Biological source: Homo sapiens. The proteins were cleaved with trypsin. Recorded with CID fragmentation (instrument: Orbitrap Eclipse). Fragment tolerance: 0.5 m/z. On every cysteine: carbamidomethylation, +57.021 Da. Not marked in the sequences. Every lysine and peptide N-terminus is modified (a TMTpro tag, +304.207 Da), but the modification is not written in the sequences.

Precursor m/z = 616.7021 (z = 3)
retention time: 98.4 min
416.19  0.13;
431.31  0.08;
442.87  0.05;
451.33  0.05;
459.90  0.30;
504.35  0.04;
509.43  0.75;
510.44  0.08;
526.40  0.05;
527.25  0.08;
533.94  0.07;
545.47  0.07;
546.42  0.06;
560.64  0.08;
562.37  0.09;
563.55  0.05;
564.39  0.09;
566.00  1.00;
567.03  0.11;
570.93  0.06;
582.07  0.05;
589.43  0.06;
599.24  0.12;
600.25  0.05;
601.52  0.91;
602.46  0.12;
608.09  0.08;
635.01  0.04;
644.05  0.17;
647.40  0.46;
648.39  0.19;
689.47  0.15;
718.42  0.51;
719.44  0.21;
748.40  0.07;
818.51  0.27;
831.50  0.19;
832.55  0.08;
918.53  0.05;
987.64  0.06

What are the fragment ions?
{"y5": 647.40, "y6": 718.42, "y7": 831.50, "y7²⁺": 416.19, "y9": 987.64, "y12²⁺": 644.05, "b3": 562.37, "b5": 748.40, "b6²⁺": 431.31, "b7": 918.53, "b7²⁺": 459.90, "b8²⁺": 509.43, "b9²⁺": 566.00, "b10²⁺": 601.52, "y12-H2O²⁺": 635.01, "y5+i": 648.39, "y6+i": 719.44, "y7+i": 832.55}

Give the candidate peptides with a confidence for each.
ADASVLGVLAPYVLR
Match probability: 0.99
Competing matches: none found

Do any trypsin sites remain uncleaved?
None present.